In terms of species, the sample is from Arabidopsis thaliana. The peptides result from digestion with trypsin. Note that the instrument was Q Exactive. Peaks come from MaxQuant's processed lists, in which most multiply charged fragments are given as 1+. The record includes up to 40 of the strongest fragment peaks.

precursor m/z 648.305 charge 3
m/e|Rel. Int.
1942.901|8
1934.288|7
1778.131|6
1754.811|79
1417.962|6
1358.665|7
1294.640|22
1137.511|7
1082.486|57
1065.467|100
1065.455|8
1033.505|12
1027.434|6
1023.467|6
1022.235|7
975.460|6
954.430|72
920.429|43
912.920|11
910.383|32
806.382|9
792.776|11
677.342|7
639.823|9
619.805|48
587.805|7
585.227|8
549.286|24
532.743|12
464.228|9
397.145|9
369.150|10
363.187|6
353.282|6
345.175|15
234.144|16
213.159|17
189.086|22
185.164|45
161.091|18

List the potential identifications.
TSSGDHPVEINEQSVESK 99%

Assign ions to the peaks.
  234.144 y2
  363.187 y3
  549.286 y5
  677.342 y6
  806.382 y7
  920.429 y8
  1033.505 y9
  1358.665 y12
  1754.811 y16
  189.086 b2
  585.227 b6
  910.383 b9
  1023.467 b10
  1137.511 b11
  345.175 y3-H2O
  912.920 y17-NH3^2
  161.091 a2
  397.145 internal SGDH

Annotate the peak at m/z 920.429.
It is y8 at m/z 920.429: the last 8 residues (NEQSVESK), charge 1+.

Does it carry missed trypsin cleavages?
No missed sites.